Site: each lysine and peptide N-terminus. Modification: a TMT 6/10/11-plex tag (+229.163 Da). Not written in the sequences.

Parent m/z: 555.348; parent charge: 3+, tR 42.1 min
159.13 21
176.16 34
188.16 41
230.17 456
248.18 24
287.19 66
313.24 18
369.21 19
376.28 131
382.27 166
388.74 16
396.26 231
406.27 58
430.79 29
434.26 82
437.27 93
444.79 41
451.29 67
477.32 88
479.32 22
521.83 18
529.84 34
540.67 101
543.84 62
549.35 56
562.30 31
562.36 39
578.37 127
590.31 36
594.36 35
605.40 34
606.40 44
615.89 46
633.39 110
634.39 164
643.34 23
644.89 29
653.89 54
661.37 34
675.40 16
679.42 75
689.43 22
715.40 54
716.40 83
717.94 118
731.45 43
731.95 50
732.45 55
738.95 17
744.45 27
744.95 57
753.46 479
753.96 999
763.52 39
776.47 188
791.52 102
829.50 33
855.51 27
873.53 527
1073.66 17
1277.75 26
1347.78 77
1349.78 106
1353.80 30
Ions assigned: 230.17 [intact tag], 287.19 [b(1)], 376.28 [y(1)], 388.74 [y(5)(2+)], 396.26 [b(3)(2+)], 406.27 [a(2)], 434.26 [b(2)], 437.27 [y(6)(2+)], 444.79 [b(4)(2+)], 477.32 [y(2)], 543.84 [b(6)(2+)], 549.35 [precursor-H2O(3+)], 578.37 [y(3)], 594.36 [b(7)(2+)], 615.89 [y(7)(2+)], 644.89 [b(8)(2+)], 679.42 [y(4)], 689.43 [y(8)(2+)], 763.52 [a(3)], 776.47 [y(5)], 791.52 [b(3)], 855.51 [y(6)-H2O], 873.53 [y(6)]
Putative peptide: GFKPPTTTK (0.99)
PTMs: only the fixed ones
Formula: C69[13C]12H133N14[15N]3O19
Monoisotopic mass: 1663.0277 Da
Intensity explained: 43%
Bond coverage: 8 of 8
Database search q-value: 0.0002
Organism: Drosophila melanogaster

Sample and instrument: Sample origin: Drosophila melanogaster. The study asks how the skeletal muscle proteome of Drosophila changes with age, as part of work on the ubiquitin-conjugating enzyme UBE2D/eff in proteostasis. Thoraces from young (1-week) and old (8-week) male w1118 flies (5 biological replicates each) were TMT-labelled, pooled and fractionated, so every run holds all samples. Recorded for this sample: run type: fraction series; strain: w1118; material: thorax (skeletal muscle), male; mixed conditions: age 1 week and 8 weeks; fraction: 13. Proteins were subjected to digestion with trypsin. Instrument = Orbitrap Fusion; fragmentation = HCD.